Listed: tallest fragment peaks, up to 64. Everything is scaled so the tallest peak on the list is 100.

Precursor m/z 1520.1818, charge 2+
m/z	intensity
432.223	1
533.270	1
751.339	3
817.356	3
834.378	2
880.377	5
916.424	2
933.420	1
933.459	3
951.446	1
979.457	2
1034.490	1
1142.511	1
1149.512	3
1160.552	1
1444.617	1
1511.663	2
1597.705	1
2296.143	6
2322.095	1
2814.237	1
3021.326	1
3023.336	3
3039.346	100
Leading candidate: QVTLTC[Carbamidomethyl]MVTDFM[Oxidation]PEDIYVEW[Dioxidation]TNNGK
P(correct): 40%
Competing matches: something unlisted (prob. 60%)
Ion assignments:
y4 432.223
y5 533.270
y6 751.339
b7-NH3 817.356
b7 834.378
y7 880.377
b8-NH3 916.424
b8 933.459
y8 979.457
b9 1034.490
y9 1142.511
b10 1149.512
precursor-NH3++ 1511.663
precursor 3039.346

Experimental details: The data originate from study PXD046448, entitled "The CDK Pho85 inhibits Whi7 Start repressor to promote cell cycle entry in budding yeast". The sample was taken from Saccharomyces cerevisiae. The sample: genotype: wild type. Protease for the digest: trypsin.